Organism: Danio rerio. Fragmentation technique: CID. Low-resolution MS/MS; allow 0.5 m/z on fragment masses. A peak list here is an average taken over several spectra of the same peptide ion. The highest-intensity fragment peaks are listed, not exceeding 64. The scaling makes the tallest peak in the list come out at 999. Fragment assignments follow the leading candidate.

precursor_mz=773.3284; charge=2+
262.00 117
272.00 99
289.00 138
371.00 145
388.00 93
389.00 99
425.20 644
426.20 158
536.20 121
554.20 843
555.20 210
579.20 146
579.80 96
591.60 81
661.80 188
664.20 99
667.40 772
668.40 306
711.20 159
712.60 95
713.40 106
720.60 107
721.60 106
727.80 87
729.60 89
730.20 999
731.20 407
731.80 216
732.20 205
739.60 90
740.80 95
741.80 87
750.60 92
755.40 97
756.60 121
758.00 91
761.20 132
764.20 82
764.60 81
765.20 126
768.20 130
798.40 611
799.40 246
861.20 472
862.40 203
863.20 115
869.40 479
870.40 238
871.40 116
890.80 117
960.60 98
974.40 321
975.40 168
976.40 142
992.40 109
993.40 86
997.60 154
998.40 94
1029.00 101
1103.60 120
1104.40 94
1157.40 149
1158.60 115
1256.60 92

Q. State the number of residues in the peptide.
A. It has 12 residues.

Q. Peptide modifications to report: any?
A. Yes, record carbamidomethylation on C2 and carbamidomethylation on C4.

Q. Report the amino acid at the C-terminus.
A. R, arginine.

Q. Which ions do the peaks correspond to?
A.
y_3	425.20
y_4	554.20
y_5	667.40
y_6	798.40
y_7	869.40
y_8	997.60
y_9	1157.40
y_9(2+)	579.20
y_10	1256.60
b_3	389.00
b_8	992.40
y_4-H2O	536.20
b_2-H2O	272.00
b_6-H2O	730.20
b_7-H2O	861.20
b_8-H2O	974.40
a_2 or y_2	262.00
precursor-H2O(2+)	764.20
y_3 13C	426.20
y_4 13C	555.20
y_5 13C	668.40
b_6-H2O 13C	731.20
y_6 13C	799.40
y_7 13C	870.40
b_8 13C	993.40
y_8 13C	998.40
y_9 13C	1158.60

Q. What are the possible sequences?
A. EC[Carbamidomethyl]VC[Carbamidomethyl]QAMLEYSR (prob. 99%)

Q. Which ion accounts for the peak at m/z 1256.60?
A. The peak at m/z 1256.60 is y_10: the last 10 residues (VCQAMLEYSR), charge 1+.

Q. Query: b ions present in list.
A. b3 and b8.

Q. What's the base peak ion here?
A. The peak at m/z 730.20 is b_6-H2O: the first 6 residues (ECVCQA), charge 1+ after loss of water.

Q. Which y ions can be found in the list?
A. y3, y4, y5, y6, y7, y8, y9 and y10.